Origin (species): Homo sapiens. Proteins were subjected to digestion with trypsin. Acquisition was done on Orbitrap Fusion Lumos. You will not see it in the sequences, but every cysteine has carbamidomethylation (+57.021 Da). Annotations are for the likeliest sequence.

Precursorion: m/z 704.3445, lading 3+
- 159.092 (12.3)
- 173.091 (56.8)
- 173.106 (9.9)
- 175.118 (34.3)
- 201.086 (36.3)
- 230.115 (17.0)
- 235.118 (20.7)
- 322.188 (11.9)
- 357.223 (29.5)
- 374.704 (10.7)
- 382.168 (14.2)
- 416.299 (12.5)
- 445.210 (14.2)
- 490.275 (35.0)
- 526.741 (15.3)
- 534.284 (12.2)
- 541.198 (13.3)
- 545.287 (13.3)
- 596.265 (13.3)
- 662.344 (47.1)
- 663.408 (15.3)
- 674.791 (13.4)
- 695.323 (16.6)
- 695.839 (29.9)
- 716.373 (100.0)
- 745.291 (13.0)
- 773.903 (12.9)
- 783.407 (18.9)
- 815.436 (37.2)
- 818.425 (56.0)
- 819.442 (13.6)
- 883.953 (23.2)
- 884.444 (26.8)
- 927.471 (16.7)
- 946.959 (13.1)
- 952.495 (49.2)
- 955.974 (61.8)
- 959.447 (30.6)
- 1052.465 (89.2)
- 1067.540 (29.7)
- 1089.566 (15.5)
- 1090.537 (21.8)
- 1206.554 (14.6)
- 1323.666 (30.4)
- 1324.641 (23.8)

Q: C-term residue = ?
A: Arginine (R).

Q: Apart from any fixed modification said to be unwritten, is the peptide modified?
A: Modifications to report: none.

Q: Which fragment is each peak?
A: 175.12 (y1), 322.19 (y2), 490.28 (y4), 716.37 (y6), 815.44 (y7), 952.50 (y8), 1089.57 (y9), 545.29 (y9^2), 1323.67 (y11), 662.34 (y11^2), 818.43 (y14^2), 883.95 (y15^2), 927.47 (y16^2), 955.97 (y17^2), 201.09 (b2), 773.90 (y13-H2O^2), 946.96 (y17-H2O^2), 173.09 (a2), 230.12 (a3), 235.12 (int. PH), 445.21 (int. EPAF)

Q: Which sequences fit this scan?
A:
1) AEGSMAQLPHHHVPEPAFR	99%

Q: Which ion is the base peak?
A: m/z 716.373 is due to y6, that is, the last 6 residues (PEPAFR), charge 1+.